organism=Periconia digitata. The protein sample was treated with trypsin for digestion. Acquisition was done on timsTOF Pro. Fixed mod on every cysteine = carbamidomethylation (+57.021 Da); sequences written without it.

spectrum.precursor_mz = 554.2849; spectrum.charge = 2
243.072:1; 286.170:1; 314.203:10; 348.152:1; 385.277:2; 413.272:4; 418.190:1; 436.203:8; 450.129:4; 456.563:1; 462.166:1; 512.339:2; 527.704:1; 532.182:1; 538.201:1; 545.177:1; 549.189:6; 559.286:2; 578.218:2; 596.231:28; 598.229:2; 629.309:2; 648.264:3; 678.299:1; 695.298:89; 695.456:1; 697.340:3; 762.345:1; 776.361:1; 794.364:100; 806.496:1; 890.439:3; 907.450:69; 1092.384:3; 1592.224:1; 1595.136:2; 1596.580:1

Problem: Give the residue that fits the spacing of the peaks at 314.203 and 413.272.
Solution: The step is 99.069; valine (V) has residue mass 99.068 and matches it.

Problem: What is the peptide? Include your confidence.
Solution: SLIVVCSSDK
ID confidence: 0.99

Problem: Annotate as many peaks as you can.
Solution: [(436.20, "y4"), (596.23, "y5 +C"), (695.30, "y6 +V"), (348.15, "y6++"), (794.36, "y7 +V"), (907.45, "y8 +I"), (314.20, "b3 +SLI"), (413.27, "b4 +V"), (512.34, "b5 +V"), (418.19, "y4-H2O"), (578.22, "y5-H2O"), (776.36, "y7-H2O"), (385.28, "a4")]